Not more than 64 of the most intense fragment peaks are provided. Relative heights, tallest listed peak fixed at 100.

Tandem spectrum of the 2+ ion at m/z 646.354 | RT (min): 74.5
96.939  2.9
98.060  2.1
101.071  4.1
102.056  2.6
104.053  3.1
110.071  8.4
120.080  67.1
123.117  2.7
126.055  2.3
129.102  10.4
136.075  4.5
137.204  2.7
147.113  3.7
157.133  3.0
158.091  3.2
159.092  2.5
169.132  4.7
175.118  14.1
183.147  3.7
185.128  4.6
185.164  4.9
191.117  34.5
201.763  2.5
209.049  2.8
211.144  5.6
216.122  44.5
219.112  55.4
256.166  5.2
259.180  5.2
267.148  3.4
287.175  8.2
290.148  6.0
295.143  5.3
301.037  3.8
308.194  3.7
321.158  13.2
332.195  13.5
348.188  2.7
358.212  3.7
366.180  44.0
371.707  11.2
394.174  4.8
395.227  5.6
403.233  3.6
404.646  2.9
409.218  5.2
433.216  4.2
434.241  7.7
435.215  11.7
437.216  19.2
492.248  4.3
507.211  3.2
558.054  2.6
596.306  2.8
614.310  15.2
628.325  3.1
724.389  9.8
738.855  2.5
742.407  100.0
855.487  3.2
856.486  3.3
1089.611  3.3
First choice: AFFALPPLSNSK [confident]
Modified residues: none | Calculated monoisotopic mass: 1290.6972 Da | Intensity explained: 67% | Protein's organism: Nitrospira moscoviensis | Observed mass: 1290.693 Da | Residues the ladder does not order: A1-F2, P6-L8, N10-S11
Peaks accounted for:
imm. F: 120.080
y1-H2O: 129.102
y1: 147.113
internal AL-CO: 157.133
internal LP-CO: 183.147
internal AL: 185.128
a2: 191.117
internal LP: 211.144
b2: 219.112
internal FF-CO: 267.148
internal FF: 295.143
internal LPP: 308.194
internal FAL: 332.195
y3: 348.188
b3: 366.180
y7^2: 371.707
internal PPLS: 395.227
a4: 409.218
y4: 435.215
b4: 437.216
y6-NH3: 628.325
y7-H2O: 724.389
y7: 742.407
y8: 855.487
y8 13C: 856.486

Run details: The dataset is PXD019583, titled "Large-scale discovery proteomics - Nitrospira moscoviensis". Sample species: Nitrospira moscoviensis. Recorded for this sample: run type: fraction series; strain: M-1; genome: NZ_CP011801.1; material: cells; medium: NOB mineral salts medium with nitrite; setting: membrane bioreactor, steady state; extract: soluble protein fraction, high pH reversed-phase fractionated; fraction: high pH fraction 8. enzyme=trypsin. Data were collected on Q Exactive.